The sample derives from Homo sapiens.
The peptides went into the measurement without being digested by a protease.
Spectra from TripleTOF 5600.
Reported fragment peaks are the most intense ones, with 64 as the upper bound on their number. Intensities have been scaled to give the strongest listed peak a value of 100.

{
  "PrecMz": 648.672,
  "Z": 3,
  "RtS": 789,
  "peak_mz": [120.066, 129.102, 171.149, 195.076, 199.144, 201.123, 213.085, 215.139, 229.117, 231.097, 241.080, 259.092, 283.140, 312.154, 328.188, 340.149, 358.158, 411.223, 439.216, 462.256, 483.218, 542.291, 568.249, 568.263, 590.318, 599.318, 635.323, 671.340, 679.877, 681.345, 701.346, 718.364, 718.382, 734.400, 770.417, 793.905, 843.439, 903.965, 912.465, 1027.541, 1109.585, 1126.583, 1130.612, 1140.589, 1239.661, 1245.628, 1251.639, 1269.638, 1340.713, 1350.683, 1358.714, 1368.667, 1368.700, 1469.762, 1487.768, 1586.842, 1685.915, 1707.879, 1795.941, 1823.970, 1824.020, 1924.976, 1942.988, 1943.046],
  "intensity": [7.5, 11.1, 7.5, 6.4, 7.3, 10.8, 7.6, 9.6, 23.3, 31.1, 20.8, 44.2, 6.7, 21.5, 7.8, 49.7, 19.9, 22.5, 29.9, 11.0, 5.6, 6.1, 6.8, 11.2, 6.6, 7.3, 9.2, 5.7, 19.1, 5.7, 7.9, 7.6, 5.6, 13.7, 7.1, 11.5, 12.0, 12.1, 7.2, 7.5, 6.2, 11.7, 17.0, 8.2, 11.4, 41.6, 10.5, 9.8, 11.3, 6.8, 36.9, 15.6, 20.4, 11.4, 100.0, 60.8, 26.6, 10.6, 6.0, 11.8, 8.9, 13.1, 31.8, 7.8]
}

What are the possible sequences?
{"EEVVEIDGKQVQQKDVT": 0.99}

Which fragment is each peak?
- 120.066: y_1
- 171.149: int. VV-CO
- 199.144: int. VV
- 201.123: y_2-H2O
- 229.117: int. EV
- 231.097: a_2
- 241.080: b_2-H2O
- 259.092: b_2
- 328.188: int. EVV
- 340.149: b_3-H2O
- 358.158: b_3
- 439.216: b_4-H2O
- 462.256: y_4
- 568.263: b_5-H2O
- 590.318: y_5
- 671.340: y_12-NH3 2+
- 679.877: y_12 2+
- 681.345: b_6-H2O
- 701.346: y_6-NH3
- 718.364: y_6
- 793.905: y_14 2+
- 843.439: y_15 2+
- 903.965: b_16-H2O 2+
- 1109.585: b_10-H2O
- 1130.612: y_10
- 1245.628: y_11
- 1340.713: y_12-H2O
- 1358.714: y_12
- 1469.762: y_13-H2O
- 1487.768: y_13
- 1586.842: y_14
- 1685.915: y_15
- 1707.879: b_15-H2O

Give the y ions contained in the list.
y1, y4, y5, y6, y10, y11, y12, y13, y14 and y15.